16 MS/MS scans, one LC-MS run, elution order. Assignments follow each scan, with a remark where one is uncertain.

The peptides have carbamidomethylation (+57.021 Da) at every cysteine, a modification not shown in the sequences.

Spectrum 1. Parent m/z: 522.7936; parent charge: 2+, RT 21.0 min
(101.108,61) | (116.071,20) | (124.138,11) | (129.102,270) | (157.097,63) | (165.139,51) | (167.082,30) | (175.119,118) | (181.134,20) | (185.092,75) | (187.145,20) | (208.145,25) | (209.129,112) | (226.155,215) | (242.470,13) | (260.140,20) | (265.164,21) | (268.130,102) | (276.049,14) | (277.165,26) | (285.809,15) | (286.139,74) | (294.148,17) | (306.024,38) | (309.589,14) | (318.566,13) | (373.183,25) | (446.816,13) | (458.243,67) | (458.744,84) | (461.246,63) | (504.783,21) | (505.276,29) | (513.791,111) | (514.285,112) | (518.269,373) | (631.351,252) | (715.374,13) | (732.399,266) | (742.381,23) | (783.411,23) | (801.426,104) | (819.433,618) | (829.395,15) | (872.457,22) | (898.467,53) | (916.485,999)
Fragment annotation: {"175.119": "y1", "461.246": "y4", "518.269": "y5", "631.351": "y6", "732.399": "y7", "819.433": "y8", "916.485": "y9", "458.744": "y9++", "226.155": "b2", "373.183": "y3-NH3", "715.374": "y7-NH3", "801.426": "y8-H2O", "898.467": "y9-H2O", "208.145": "b2-H2O", "209.129": "b2-NH3", "101.108": "a1", "513.791": "prec-H2O++", "514.285": "prec-NH3++", "157.097": "internal-PS-CO", "167.082": "internal-PS-H2O", "185.092": "internal-PS", "268.130": "internal-PST-H2O", "286.139": "internal-PST"}
Assignment: KPSTLGANTR (near certain)
Monoisotopic mass: 1043.5724 Da
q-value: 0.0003
Order taken from the database: A7-T9

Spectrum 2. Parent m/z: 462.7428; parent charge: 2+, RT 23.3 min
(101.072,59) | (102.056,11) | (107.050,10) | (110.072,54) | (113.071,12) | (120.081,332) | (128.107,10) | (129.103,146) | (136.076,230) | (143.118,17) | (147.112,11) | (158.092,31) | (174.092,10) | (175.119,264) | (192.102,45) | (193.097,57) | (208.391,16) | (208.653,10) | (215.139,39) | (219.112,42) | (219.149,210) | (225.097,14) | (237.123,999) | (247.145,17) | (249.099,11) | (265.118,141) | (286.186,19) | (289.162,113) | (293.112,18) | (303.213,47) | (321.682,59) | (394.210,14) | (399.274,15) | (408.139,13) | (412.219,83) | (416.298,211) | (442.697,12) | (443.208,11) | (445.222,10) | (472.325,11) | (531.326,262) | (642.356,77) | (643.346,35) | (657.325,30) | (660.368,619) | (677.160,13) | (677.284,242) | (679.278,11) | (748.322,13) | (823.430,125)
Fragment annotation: {"175.119": "y1", "303.213": "y2", "416.298": "y3", "531.326": "y4", "660.368": "y5", "823.430": "y6", "412.219": "y6++", "265.118": "b2", "158.092": "y1-NH3", "286.186": "y2-NH3", "399.274": "y3-NH3", "642.356": "y5-H2O", "643.346": "y5-NH3", "321.682": "y5-H2O++", "237.123": "a2", "293.112": "internal-YE", "408.139": "internal-YED", "102.056": "E immonium", "136.076": "Y immonium"}
Assignment: TYEDLKR (near certain)
Monoisotopic mass: 923.4712 Da
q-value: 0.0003
Order taken from the database: none

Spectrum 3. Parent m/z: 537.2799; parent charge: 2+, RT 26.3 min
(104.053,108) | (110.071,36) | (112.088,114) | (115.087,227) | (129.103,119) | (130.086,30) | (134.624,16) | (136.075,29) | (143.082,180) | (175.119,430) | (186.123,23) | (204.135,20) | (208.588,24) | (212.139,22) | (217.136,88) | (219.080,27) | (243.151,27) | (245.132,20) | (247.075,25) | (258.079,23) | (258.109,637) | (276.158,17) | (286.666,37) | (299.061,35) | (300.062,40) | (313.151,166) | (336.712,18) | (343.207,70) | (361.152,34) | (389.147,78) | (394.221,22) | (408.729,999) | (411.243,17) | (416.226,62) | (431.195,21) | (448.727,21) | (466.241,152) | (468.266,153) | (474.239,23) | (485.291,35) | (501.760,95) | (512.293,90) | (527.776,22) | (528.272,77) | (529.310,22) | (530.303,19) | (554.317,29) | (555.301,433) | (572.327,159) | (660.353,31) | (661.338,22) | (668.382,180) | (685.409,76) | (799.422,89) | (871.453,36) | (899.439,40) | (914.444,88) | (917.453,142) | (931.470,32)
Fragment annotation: {"175.119": "y1", "485.291": "y4", "572.327": "y5", "286.666": "y5++", "685.409": "y6", "343.207": "y6++", "408.729": "y7++", "931.470": "y8", "466.241": "y8++", "501.760": "y9++", "143.082": "b2", "258.109": "b3", "389.147": "b4", "899.439": "b9", "411.243": "y3-NH3", "468.266": "y4-NH3", "554.317": "y5-H2O", "555.301": "y5-NH3", "668.382": "y6-NH3", "799.422": "y7-NH3", "914.444": "y8-NH3", "115.087": "a2", "361.152": "a4", "528.272": "prec-H2O++", "217.136": "internal-ML-CO", "219.080": "internal-DM-CO", "245.132": "internal-ML", "247.075": "internal-DM", "431.195": "internal-ADML", "104.053": "M immonium", "112.088": "R-NH3 immonium"}
Assignment: AADMLSGPRR (near certain)
Monoisotopic mass: 1072.5448 Da
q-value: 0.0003
Order taken from the database: G7-R9

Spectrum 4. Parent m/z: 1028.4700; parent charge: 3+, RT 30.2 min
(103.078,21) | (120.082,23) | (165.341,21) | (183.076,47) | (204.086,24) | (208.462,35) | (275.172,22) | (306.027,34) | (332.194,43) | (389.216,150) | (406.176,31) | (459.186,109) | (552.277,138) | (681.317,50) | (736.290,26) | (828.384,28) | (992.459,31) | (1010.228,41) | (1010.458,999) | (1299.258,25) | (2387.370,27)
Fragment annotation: none made
Assignment: not identified

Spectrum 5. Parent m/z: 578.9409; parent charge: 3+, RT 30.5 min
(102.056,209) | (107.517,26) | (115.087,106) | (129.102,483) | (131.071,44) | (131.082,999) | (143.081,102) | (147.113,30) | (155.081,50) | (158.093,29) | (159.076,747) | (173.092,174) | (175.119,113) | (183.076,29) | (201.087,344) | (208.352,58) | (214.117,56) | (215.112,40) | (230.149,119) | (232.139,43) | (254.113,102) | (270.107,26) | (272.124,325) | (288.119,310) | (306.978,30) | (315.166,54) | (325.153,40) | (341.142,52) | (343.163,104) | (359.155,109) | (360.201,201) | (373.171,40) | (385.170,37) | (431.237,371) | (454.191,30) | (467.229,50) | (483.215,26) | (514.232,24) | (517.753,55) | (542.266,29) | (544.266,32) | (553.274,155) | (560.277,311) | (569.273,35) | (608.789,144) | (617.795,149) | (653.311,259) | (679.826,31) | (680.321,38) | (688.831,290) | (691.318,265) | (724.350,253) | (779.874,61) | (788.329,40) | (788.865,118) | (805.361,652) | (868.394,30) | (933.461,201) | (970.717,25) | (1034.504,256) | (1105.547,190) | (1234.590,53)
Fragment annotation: {"175.119": "y1", "232.139": "y2", "360.201": "y4", "431.237": "y5", "560.277": "y6", "691.318": "y7", "805.361": "y8", "933.461": "y9", "467.229": "y9++", "1034.504": "y10", "517.753": "y10++", "1105.547": "y11", "553.274": "y11++", "1234.590": "y12", "617.795": "y12++", "653.311": "y13++", "688.831": "y14++", "724.350": "y15++", "788.865": "y16++", "159.076": "b2", "288.119": "b3", "359.155": "b4", "158.093": "y1-NH3", "215.112": "y2-NH3", "542.266": "y6-H2O", "788.329": "y8-NH3", "544.266": "y11-H2O++", "608.789": "y12-H2O++", "679.826": "y14-H2O++", "680.321": "y14-NH3++", "779.874": "y16-H2O++", "270.107": "b3-H2O", "341.142": "b4-H2O", "483.215": "b6-H2O", "514.232": "b11-NH3++", "131.082": "a2", "115.087": "internal-AA-CO", "143.081": "internal-AA", "155.081": "internal-AT-H2O", "173.092": "internal-AT", "183.076": "internal-AE-H2O", "201.087": "internal-AE", "214.117": "internal-AAA", "230.149": "internal-TK", "254.113": "internal-AEA-H2O", "272.124": "internal-AEA", "343.163": "internal-AEAA", "373.171": "internal-AEAT", "102.056": "E immonium"}
Assignment: SAEAAAEATKNMEAGAGR (near certain)
Monoisotopic mass: 1733.8003 Da
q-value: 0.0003
Order taken from the database: S1-A2, G15-A16

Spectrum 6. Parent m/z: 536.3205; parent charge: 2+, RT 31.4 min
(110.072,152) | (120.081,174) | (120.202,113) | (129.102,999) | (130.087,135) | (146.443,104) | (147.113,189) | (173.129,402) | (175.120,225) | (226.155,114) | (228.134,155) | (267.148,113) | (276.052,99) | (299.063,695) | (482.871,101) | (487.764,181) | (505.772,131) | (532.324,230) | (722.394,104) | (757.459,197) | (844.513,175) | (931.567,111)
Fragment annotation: {"175.120": "y1", "532.324": "y4", "757.459": "y6", "844.513": "y7", "228.134": "b2", "120.081": "F immonium"}
Assignment: VQSPKPLFR (likely)

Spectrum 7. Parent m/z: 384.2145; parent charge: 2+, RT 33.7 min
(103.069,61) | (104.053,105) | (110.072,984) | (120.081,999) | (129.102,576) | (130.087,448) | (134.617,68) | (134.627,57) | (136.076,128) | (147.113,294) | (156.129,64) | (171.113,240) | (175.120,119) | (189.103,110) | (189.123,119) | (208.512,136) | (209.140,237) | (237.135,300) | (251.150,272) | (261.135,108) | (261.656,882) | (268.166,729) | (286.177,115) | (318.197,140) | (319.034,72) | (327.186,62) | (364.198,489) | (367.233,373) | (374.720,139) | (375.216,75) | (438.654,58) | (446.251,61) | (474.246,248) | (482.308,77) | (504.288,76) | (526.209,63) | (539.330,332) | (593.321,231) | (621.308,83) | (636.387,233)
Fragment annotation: {"175.120": "y1", "482.308": "y4", "539.330": "y5", "636.387": "y6", "593.321": "b6", "261.656": "y5-NH3++", "375.216": "prec-H2O++", "268.166": "internal-GPL", "104.053": "M immonium"}
Assignment: MPGPLPR (likely)

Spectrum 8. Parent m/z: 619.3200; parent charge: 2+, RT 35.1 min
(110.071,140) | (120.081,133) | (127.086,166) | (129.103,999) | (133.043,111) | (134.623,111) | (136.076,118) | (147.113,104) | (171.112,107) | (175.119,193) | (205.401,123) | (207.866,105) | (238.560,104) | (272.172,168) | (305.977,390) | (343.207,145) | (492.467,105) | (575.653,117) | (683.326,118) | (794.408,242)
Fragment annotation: none made
Assignment: unknown

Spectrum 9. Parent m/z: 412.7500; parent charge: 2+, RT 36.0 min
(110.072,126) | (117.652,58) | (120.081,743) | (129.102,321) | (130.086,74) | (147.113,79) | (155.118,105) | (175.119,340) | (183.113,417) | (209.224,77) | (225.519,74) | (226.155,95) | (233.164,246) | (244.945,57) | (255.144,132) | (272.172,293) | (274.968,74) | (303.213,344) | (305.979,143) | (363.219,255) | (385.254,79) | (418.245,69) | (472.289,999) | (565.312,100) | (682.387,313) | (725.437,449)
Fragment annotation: none made
Assignment: no confident match

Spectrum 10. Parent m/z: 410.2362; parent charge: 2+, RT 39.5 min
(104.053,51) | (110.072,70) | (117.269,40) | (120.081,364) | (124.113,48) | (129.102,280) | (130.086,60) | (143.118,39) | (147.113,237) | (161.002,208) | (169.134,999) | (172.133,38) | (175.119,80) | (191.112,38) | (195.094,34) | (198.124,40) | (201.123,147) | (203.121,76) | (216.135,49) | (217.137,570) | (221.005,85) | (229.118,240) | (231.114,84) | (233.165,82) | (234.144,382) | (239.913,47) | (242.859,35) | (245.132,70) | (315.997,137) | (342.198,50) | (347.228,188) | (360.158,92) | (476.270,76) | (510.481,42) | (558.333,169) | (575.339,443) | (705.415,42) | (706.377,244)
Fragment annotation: {"147.113": "y1", "234.144": "y2", "347.228": "y3", "476.270": "y4", "575.339": "y5", "706.377": "y6", "245.132": "b2", "129.102": "y1-H2O", "130.086": "y1-NH3", "216.135": "y2-H2O", "217.137": "a2", "360.158": "internal-MVE", "104.053": "M immonium"}
Assignment: LMVELSK (very likely)
Monoisotopic mass: 818.4572 Da
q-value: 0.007
Order taken from the database: none

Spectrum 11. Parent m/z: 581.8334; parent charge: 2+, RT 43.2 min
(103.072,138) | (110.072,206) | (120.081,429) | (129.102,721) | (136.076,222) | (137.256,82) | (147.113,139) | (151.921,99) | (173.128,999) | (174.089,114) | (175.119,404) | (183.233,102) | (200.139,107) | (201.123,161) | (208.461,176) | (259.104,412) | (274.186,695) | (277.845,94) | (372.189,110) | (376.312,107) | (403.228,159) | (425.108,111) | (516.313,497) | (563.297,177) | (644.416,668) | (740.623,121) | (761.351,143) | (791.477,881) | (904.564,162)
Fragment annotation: {"175.119": "y1", "274.186": "y2", "403.228": "y3", "516.313": "y4", "644.416": "y5", "791.477": "y6", "904.564": "y7", "259.104": "b3", "372.189": "b4", "120.081": "F immonium"}
Assignment: GSNLFKLEVR (near certain)
Monoisotopic mass: 1161.6506 Da
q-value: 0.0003
Order taken from the database: G1-N3

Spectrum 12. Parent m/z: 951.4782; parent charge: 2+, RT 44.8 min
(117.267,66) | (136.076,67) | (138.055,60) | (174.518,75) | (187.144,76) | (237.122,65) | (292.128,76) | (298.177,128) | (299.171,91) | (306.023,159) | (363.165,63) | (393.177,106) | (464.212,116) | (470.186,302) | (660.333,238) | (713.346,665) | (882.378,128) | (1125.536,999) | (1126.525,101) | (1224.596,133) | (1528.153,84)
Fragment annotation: {"713.346": "y6", "1125.536": "y10", "1224.596": "y11", "298.177": "b3-H2O", "660.333": "b6-H2O", "187.144": "a2", "292.128": "internal-YQ", "299.171": "internal-QAV", "363.165": "internal-YQA", "393.177": "internal-TYQ", "464.212": "internal-TYQA", "470.186": "internal-PNEE", "136.076": "Y immonium"}
Assignment: TITYQAVPSEVPNEEPK (toss-up)

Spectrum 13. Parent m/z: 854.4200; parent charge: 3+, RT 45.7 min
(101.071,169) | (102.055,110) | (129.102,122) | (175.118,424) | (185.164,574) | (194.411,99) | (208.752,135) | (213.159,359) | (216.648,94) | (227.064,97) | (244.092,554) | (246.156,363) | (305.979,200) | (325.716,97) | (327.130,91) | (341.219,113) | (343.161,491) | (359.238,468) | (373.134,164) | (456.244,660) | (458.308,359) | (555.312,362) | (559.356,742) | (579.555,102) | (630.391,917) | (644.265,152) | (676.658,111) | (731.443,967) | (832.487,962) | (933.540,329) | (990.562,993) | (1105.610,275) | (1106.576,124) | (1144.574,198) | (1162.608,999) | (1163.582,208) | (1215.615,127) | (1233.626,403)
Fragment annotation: none made
Assignment: no peptide assigned

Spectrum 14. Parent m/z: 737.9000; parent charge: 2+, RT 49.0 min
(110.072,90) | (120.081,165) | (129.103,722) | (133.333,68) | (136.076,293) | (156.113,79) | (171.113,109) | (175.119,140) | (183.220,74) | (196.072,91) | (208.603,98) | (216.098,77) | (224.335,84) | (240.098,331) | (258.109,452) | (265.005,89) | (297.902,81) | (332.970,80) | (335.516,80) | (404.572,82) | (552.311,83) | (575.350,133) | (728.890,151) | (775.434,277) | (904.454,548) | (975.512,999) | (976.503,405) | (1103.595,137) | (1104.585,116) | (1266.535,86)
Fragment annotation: none made
Assignment: no confident match

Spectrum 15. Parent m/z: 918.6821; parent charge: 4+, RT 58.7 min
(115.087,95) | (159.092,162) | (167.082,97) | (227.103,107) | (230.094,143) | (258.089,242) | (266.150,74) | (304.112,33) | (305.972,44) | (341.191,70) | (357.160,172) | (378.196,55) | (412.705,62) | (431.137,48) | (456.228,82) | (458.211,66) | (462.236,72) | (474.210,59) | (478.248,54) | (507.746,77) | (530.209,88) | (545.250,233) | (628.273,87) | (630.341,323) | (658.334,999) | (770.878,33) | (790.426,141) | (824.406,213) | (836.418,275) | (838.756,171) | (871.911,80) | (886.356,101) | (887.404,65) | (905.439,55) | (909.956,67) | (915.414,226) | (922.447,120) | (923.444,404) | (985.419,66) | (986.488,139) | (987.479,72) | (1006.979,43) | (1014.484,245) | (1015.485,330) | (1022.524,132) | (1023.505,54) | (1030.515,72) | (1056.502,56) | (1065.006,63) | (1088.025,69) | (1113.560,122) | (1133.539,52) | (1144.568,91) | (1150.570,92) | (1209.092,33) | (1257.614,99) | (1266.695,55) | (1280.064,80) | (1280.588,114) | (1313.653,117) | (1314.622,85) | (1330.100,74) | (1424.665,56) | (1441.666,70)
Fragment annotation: {"341.191": "y3", "478.248": "y4", "836.418": "y7", "923.444": "y8", "462.236": "y8++", "1022.524": "y9", "1150.570": "y10", "1313.653": "y11", "770.878": "y13++", "871.911": "y15++", "922.447": "y16++", "1015.485": "y17++", "1065.006": "y18++", "1280.064": "y22++", "474.210": "b4", "545.250": "b5", "658.334": "b6", "378.196": "b7++", "915.414": "b8", "458.211": "b8++", "1014.484": "b9", "507.746": "b9++", "1113.560": "b10", "905.439": "y8-H2O", "1133.539": "y10-NH3", "1424.665": "y12-NH3", "1006.979": "y17-NH3++", "1056.502": "y18-NH3++", "630.341": "a6", "986.488": "a9", "230.094": "internal-PC-CO", "258.089": "internal-PC", "304.112": "internal-TSD", "357.160": "internal-PCV", "431.137": "internal-GDEE", "456.228": "internal-PCVV", "628.273": "internal-PCVVGD", "159.092": "W immonium"}
Assignment: GRMEAIPCVVGDEEVWTSDVQYQVSPFNHGHK (near certain)
Monoisotopic mass: 3670.6933 Da
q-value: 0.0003
Order taken from the database: G1-E4, G11-E14, S18-D19, V20-Q21, P26-N28, G30-K32

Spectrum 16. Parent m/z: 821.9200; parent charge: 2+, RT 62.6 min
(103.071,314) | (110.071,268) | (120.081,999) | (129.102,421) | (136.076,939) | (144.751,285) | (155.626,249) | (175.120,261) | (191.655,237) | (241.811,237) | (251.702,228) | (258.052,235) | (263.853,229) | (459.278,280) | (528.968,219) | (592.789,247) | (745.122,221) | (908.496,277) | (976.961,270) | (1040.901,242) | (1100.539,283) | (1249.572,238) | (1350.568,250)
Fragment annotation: none made
Assignment: none found

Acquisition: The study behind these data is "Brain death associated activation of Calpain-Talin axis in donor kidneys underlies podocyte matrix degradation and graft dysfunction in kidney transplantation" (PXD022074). Organism: Homo sapiens. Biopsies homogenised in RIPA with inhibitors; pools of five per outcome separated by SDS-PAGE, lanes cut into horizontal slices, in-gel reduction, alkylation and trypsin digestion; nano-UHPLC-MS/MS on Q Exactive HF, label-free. The sample: run type: fraction series; material: kidney cortex biopsy, pooled; fraction: gel slice 12. The enzyme used for digestion was trypsin. Note that the instrument was Q Exactive HF.